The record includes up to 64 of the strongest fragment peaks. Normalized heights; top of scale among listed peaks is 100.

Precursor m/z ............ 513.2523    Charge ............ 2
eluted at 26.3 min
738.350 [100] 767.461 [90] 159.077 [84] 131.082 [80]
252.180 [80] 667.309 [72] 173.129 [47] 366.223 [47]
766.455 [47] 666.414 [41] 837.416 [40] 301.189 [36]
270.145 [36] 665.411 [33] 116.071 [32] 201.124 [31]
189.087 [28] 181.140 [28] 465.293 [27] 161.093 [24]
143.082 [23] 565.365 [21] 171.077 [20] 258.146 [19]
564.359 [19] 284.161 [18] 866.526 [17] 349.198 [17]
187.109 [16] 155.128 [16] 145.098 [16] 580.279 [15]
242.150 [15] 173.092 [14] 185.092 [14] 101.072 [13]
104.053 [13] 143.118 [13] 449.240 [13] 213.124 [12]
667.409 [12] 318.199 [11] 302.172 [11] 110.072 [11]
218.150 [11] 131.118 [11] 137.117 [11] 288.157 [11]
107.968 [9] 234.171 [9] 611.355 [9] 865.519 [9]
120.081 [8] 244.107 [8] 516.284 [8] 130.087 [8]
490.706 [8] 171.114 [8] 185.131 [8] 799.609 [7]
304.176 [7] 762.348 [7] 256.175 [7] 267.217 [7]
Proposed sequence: STVASMMHR[Label:13C(6)] (very high)
Modifications: a heavy SILAC label on R9 | Precursor error: +1.1 ppm | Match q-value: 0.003 | Measured neutral mass: 1024.490 Da | Residues whose order the peaks leave open: S1-T2
Assignments: 181.140 is y1; 318.199 is y2; 449.240 is y3; 580.279 is y4; 667.309 is y5; 738.350 is y6; 837.416 is y7; 189.087 is b2; 288.157 is b3; 171.077 is b2-H2O; 270.145 is b3-H2O; 161.093 is a2; 258.146 is internal VAS; 104.053 is M immonium; 110.072 is H immonium

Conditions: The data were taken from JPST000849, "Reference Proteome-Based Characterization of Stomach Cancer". Organism of origin: Homo sapiens. Sample conditions: strain: MKN-74; material: cells; health: stomach cancer; fraction: fraction 7. Protein digestion was performed with trypsin. The mass spectrometer used was Q Exactive, with HCD as the fragmentation method.